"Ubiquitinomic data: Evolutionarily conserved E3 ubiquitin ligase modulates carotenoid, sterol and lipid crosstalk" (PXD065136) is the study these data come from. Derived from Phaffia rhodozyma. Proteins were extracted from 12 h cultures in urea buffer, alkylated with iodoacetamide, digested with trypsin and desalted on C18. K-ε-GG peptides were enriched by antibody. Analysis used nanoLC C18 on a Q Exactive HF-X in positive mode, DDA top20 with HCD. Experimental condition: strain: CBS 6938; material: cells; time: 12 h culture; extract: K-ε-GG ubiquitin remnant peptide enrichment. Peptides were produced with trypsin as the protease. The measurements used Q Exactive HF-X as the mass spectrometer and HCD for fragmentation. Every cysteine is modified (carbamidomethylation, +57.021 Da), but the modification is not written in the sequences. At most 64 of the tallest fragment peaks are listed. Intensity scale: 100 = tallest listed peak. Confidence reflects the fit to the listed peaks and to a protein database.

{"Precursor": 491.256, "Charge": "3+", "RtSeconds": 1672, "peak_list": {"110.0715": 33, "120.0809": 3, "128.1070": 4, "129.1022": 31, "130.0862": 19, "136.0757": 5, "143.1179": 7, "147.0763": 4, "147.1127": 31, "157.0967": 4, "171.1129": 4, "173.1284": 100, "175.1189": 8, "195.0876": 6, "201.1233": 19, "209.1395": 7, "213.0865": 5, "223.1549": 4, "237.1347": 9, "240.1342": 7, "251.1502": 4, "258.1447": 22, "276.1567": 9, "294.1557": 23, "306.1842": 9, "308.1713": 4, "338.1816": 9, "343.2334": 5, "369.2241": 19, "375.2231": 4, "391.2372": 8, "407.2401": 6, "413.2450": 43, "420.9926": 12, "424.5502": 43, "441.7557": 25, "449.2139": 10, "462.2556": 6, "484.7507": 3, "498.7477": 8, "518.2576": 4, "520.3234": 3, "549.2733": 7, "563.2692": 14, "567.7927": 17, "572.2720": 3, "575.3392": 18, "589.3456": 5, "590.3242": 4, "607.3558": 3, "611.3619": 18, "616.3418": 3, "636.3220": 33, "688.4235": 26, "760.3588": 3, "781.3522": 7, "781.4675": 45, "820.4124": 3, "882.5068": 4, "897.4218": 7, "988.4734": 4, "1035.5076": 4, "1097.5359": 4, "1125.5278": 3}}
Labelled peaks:
* 173.1284 = a2
* 424.5502 = y10(3+)
* 636.3220 = y10(2+)
* 110.0715 = imm H
* 147.1127 = y1
* 129.1022 = y1-H2O
* 258.1447 = y2-H2O
* 130.0862 = y1-NH3
* 201.1233 = b2
* 567.7927 = y9(2+)
* 276.1567 = y2
* 338.1816 = b3
* 549.2733 = b9(2+)
* 136.0757 = imm Y
* 518.2576 = y8(2+)
* 1035.5076 = y8
* 375.2231 = y3
* 1097.5359 = b9
* 484.7507 = b8(2+)
Proposed peptides:
#1 TVHVDRPYEVEK, 99%
Modified residues: none
Formula: C65H102N18O21
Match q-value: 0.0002
Source protein: Pleckstrin homology-like domain (A0A0F7SMT2)
Location: 1150-1161
Taxon: Phaffia rhodozyma